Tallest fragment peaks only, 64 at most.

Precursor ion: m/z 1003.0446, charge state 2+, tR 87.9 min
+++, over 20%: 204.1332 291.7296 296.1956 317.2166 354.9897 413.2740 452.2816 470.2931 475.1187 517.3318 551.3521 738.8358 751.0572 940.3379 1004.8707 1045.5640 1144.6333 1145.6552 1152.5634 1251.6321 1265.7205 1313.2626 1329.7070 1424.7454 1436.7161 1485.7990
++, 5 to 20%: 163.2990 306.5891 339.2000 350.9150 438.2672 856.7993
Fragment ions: 204.1332 = y2 +GK | 317.2166 = y3 +L | 517.3318 = y5 +SI | 1152.5634 = y11 | 1251.6321 = y12 +V | 1436.7161 = y14 +GQ | 413.2740 = b4 | 470.2931 = b5 +G | 296.1956 = b3-H2O | 452.2816 = b5-H2O | 551.3521 = b6-H2O
Peptide call: ITVVGVGQVGM[+31.9898]AC[+57.0215]AISILGK (tentative)
Observed mass: 2004.075 Da

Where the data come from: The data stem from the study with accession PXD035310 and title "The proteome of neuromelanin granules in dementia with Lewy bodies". Organism: Homo sapiens. The digesting enzyme was trypsin. Instrument: Orbitrap Fusion Lumos; fragmentation: HCD.